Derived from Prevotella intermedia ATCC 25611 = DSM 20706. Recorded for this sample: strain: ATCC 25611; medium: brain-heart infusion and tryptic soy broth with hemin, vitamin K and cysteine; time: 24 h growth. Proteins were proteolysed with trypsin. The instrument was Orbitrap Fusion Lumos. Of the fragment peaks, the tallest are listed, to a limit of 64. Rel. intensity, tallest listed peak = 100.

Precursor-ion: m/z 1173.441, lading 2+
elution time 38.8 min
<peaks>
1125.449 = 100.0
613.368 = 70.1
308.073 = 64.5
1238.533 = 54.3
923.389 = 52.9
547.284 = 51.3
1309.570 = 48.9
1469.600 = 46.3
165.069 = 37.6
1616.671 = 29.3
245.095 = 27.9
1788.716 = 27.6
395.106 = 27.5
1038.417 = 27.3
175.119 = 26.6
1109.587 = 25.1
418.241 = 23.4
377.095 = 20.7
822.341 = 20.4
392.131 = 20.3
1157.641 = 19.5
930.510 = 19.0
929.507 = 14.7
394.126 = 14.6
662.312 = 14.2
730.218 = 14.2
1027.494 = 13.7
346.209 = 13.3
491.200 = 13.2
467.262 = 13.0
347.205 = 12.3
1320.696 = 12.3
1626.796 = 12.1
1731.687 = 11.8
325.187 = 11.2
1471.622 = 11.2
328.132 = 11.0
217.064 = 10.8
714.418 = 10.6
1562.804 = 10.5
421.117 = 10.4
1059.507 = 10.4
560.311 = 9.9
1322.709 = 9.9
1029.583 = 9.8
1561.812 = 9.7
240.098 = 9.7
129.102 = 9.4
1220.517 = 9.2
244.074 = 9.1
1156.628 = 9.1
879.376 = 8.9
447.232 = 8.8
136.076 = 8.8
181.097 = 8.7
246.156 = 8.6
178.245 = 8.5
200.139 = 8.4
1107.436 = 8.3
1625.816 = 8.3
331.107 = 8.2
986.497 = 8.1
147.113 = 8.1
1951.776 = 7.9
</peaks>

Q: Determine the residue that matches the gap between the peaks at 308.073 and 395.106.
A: A gap of 87.033 fits serine (S), residue mass 87.032.

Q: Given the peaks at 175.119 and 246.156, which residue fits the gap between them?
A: The spacing comes out at 71.037. That corresponds to alanine (A), residue mass 71.037.

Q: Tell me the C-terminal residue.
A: Arginine (R).

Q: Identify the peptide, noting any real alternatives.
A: M(ox)C(cam)SYGDFC(cam)ALSDTC(cam)DEATAR (very strong, 99%)

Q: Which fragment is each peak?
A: Imm-Y at 136.08 | y1 at 175.12 | b2-CH4SO at 244.07 | y2 at 246.16 | b2 at 308.07 | b3-CH4SO at 331.11 | y3 at 347.21 | b3-H2O at 377.10 | b3 at 395.11 | y4 at 418.24 | y5 at 547.28 | y6 at 662.31 | b6 at 730.22 | y7 at 822.34 | y8 at 923.39 | y9 at 1038.42 | y10-H2O at 1107.44 | y10 at 1125.45 | y11-H2O at 1220.52 | y11 at 1238.53 | y12 at 1309.57 | y13 at 1469.60 | y14 at 1616.67 | y15 at 1731.69 | y16 at 1788.72 | y17 at 1951.78

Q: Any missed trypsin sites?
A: There are none.